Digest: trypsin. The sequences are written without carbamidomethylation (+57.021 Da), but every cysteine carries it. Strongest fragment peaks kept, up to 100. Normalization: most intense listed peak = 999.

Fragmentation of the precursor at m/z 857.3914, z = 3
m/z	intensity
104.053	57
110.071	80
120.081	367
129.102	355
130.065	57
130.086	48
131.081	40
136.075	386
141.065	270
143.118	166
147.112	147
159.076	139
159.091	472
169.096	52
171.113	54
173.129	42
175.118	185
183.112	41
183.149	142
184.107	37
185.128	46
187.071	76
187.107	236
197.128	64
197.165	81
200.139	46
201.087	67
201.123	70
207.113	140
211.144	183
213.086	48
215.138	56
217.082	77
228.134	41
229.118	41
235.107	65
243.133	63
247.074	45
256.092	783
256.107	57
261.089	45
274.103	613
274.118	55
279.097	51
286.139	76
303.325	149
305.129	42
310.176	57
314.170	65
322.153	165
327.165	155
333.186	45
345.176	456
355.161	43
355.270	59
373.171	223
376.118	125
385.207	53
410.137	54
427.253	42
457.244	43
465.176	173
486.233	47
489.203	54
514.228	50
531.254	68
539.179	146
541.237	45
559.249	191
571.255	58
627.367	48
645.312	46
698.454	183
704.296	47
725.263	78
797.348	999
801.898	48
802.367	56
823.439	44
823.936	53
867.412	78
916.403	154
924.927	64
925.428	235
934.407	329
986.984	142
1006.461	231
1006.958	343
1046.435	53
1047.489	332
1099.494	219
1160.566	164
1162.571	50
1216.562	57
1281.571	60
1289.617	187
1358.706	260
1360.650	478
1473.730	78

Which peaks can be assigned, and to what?
147.112 y1 +K
310.176 y2 +Y
571.255 y4 +CT
797.348 y6 +PE
934.407 y7 +H
1047.489 y8 +L
1160.566 y9 +L
1289.617 y10 +E
645.312 y10^2+
1360.650 y11 +A
1473.730 y12 +I
801.898 y13^2+ +E
867.412 y14^2+ +M
924.927 y15^2+ +D
1006.461 y16^2+ +Y
1099.494 y17^2+ +W
159.076 b2 +GT
274.103 b3 +D
373.171 b4 +V
559.249 b5 +W
129.102 y1-H2O
130.086 y1-NH3
916.403 y7-H2O
141.065 b2-H2O
256.092 b3-H2O
355.161 b4-H2O
541.237 b5-H2O
704.296 b6-H2O
131.081 a2
345.176 a4
531.254 a5
185.128 internal IA
201.087 internal AE
215.138 internal EI-CO
217.082 internal TD
243.133 internal EI
247.074 internal DM
261.089 internal ME
279.097 internal YD
314.170 internal EIA
376.118 internal DME
410.137 internal YDM
427.253 internal IAEL
465.176 internal WYD
489.203 internal DMEI
539.179 internal YDME
104.053 immonium M
110.071 immonium H
136.075 immonium Y
159.091 immonium W
1006.958 y16^2+ 13C

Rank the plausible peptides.
GTDVWYDMEIAELLHPECTYK [99%]